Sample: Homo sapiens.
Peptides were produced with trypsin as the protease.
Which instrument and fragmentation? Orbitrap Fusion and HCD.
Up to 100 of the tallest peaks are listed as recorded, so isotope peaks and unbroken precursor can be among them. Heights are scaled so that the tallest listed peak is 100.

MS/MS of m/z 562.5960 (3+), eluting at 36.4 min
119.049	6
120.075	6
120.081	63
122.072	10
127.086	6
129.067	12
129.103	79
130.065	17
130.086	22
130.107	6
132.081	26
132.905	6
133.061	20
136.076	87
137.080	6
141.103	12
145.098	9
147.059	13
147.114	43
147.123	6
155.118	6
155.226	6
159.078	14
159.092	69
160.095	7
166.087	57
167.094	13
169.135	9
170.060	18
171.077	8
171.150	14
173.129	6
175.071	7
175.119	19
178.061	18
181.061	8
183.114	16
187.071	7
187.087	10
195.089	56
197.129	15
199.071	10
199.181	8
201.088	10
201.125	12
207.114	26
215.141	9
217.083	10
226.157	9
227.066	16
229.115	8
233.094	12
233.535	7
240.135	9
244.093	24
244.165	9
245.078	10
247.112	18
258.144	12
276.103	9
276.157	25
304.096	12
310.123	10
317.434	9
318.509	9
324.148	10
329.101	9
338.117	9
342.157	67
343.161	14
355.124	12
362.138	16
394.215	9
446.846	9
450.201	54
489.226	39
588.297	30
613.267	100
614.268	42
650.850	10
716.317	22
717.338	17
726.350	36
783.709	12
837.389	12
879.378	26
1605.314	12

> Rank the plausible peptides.
GHFFVEDQIYC[Propionamide]EK
How sure: 0.99

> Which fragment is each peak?
120.081	imm(F)
129.103	y1-H2O
130.086	y1-NH3
130.107	y1-H2O 13C
136.076	imm(Y)
137.080	imm(Y) 13C
147.114	y1
167.094	a2
195.089	b2
217.083	internal-ED-CO
227.066	internal-ED-H2O
244.093	internal-DQ
245.078	internal-ED
258.144	y2-H2O
276.103	internal-C[Propionamide]E-CO
276.157	y2
304.096	internal-C[Propionamide]E
310.123	internal-YC[Propionamide]-CO
324.148	b3-H2O
338.117	internal-YC[Propionamide]
342.157	b3
343.161	b3 13C
394.215	internal-FFV
450.201	y3
489.226	b4
588.297	b5
613.267	y4
614.268	y4 13C
717.338	b6
726.350	y5
837.389	y6-NH3